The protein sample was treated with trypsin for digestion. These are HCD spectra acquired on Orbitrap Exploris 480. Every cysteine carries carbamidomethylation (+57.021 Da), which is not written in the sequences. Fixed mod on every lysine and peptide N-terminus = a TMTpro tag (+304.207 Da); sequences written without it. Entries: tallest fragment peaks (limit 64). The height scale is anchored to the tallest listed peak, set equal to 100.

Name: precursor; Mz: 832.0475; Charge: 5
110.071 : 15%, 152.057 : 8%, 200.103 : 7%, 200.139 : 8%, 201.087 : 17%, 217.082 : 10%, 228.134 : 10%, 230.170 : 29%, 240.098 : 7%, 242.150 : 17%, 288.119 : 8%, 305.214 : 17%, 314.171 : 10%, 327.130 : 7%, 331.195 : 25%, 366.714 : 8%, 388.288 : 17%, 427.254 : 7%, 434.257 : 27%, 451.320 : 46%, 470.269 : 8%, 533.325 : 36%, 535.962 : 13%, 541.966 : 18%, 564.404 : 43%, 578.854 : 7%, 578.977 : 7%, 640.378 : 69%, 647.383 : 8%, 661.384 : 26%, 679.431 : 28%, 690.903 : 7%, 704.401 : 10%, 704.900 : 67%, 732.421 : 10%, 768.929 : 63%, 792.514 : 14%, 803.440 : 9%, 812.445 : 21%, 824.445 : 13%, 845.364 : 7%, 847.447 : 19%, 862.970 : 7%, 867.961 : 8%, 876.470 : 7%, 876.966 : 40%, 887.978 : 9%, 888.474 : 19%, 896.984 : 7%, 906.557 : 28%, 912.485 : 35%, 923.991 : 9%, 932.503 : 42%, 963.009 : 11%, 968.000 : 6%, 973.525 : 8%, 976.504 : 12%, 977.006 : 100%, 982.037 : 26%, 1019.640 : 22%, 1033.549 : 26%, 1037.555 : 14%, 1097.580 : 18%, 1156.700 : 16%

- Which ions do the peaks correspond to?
  451.320: y1+, 564.404: y2+, 679.431: y3+, 792.514: y4+, 906.557: y5+, 1019.640: y6+, 1156.700: y7+, 578.854: y7++, 647.383: y8++, 704.401: y9++, 896.984: y12++, 932.503: y13++, 982.037: y14++, 434.257: b1+, 533.325: b2+, 661.384: b3+, 732.421: b4+, 847.447: b5+, 640.378: b6++, 704.900: b7++, 768.929: b8++, 812.445: b9++, 876.966: b10++, 912.485: b11++, 977.006: b12++, 1033.549: b13++, 1097.580: b14++, 824.445: y11-NH3++, 887.978: y12-H2O++, 888.474: y12-NH3++, 923.991: y13-NH3++, 973.525: y14-NH3++, 1037.555: y15-NH3++, 803.440: b9-H2O++, 867.961: b10-H2O++, 968.000: b12-H2O++, 200.103: int QA, 200.139: int VQ-CO, 201.087: int EA, 217.082: int SE, 228.134: int VQ, 242.150: int LQ, 288.119: int SEA, 314.171: int AEL, 110.071: imm. H, 305.214: intact tag

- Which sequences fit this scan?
  EVQADKEQSEAELQVAQQENHHLNLDLK
Match probability: 0.99